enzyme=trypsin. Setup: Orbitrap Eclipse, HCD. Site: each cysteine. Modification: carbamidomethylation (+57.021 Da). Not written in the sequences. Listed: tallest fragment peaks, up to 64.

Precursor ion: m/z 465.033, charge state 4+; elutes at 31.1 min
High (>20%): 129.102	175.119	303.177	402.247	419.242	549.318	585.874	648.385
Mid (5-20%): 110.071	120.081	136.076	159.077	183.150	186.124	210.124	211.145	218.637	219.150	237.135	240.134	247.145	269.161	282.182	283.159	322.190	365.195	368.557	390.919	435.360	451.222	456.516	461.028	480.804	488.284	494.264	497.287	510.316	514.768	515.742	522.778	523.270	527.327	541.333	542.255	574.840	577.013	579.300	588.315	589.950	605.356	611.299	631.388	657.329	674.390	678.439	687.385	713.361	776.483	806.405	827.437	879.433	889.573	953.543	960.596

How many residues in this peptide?
Peptide length = 18 residues.

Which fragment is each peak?
y(1) at 175.119, y(3) at 303.177, y(4) at 402.247, y(5) at 549.318, y(6) at 648.385, y(7) at 776.483, y(8) at 889.573, y(9) at 960.596, y(9)^2+ at 480.804, y(11)^2+ at 585.874, y(11)^3+ at 390.919, y(13)^2+ at 678.439, y(17)^3+ at 577.013, b(7) at 687.385, b(6)-NH3 at 542.255, internal PLA at 282.182, immonium F at 120.081

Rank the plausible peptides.
KSSAQGKPLALKVFVAGR
Confidence: confident, 99%
Also possible: -

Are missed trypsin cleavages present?
2 altogether: after K1 and K12.

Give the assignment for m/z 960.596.
m/z 960.596: y(9), the last 9 residues (ALKVFVAGR), charge 1+.

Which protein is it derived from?
Ran GTPase-activating protein 1 (RANGAP1, P46060), residues 172 to 189.

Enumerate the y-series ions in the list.
y1, y3, y4, y5, y6, y7, y8, y9, y11, y13 and y17.